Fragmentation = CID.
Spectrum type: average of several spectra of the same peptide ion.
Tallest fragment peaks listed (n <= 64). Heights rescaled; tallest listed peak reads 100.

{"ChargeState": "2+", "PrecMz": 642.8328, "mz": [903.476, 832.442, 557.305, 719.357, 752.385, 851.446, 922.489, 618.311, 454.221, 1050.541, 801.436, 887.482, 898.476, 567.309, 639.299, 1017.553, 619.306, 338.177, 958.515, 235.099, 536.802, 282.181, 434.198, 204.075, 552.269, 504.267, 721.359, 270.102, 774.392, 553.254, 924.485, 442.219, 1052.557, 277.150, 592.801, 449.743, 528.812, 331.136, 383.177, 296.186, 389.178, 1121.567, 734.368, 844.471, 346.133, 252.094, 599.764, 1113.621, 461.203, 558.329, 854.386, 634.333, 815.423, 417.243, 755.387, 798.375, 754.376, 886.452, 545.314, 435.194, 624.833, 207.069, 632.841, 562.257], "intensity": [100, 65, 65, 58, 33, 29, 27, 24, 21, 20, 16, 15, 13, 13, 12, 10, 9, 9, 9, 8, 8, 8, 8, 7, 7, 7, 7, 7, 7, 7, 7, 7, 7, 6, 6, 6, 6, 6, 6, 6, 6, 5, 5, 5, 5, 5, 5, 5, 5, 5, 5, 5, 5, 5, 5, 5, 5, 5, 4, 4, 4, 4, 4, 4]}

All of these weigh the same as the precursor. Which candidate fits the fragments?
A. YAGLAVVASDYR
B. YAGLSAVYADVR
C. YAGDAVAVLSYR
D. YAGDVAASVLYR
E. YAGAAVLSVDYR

Best fit: E

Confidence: almost certain, 99%
Fragment ions:
ion	m/z
y(2)	338.177
b(5)	434.198
y(3)-H2O	435.194
y(4)	552.269
y(5)	639.299
y(6)-H2O	734.368
y(6)	752.385
b(9)	832.442
y(7)	851.446
y(8)	922.489
y(10)	1050.541
y(11)	1121.567